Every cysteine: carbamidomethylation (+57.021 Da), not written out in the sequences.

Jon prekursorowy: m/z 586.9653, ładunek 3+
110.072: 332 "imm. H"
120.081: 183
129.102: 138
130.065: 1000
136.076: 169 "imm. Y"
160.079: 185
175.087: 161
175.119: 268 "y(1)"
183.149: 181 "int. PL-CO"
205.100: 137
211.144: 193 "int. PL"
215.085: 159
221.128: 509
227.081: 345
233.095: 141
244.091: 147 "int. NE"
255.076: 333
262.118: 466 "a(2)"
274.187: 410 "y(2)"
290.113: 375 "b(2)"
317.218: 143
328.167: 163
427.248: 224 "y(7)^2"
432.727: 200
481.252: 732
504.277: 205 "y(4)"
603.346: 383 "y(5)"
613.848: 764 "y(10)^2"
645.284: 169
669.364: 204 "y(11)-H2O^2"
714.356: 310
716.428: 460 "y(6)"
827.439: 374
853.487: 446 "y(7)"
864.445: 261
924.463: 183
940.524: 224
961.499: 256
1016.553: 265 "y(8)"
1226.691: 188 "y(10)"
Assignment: SW(ox)NEPLYHLVTEVR
Match confidence: leaning, 75%
Lower-ranked matches: another sequence or form - doubtful, 25%

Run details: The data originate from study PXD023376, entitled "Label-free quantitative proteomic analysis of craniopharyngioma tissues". The sample was sourced from Homo sapiens. Recorded for this sample: material: tumor tissue; clinical group: adamantinomatous craniopharyngioma. Enzyme used for proteolysis: trypsin. Setup: Q Exactive Plus, HCD.